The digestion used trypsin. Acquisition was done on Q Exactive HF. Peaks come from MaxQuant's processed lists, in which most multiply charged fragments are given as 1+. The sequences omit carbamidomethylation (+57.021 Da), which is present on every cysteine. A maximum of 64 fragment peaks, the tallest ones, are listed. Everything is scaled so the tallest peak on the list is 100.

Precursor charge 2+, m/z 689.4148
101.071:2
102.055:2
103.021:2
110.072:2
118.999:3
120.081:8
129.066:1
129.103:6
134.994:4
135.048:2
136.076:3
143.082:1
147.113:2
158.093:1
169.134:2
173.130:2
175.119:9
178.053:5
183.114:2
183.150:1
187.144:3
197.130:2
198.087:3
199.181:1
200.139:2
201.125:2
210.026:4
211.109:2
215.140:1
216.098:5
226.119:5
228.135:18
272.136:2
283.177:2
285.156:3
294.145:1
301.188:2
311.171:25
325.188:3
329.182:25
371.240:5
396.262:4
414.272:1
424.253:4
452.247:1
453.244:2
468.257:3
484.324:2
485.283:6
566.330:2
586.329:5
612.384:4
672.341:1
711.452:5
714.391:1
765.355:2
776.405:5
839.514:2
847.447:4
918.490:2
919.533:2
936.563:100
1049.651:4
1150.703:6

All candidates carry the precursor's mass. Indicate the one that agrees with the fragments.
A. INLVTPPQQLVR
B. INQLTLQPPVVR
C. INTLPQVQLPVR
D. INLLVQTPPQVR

C fits best. In terms of matched b and y ions, the counts are 3 for A, 3 for B, 11 for C and 3 for D.

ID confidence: 0.99
Labelled peaks: y1 175.12 | y3 371.24 | y4 484.32 | y5 612.38 | y6 711.45 | y7 839.51 | y8 936.56 | y9 1049.65 | y10 1150.70 | b2 228.14 | b3 329.18 | y1-NH3 158.09 | y8-NH3 919.53 | b2-NH3 211.11 | b3-H2O 311.17 | b4-H2O 424.25 | a2 200.14 | a3 301.19 | internal PV-CO 169.13 | internal TL-CO 187.14 | internal PV 197.13 | internal NT-H2O 198.09 | internal TL 215.14 | internal NT 216.10 | internal PQ 226.12 | internal PQV 325.19 | internal PQVQ 453.24 | internal PQVQL 566.33 | immonium Q 101.07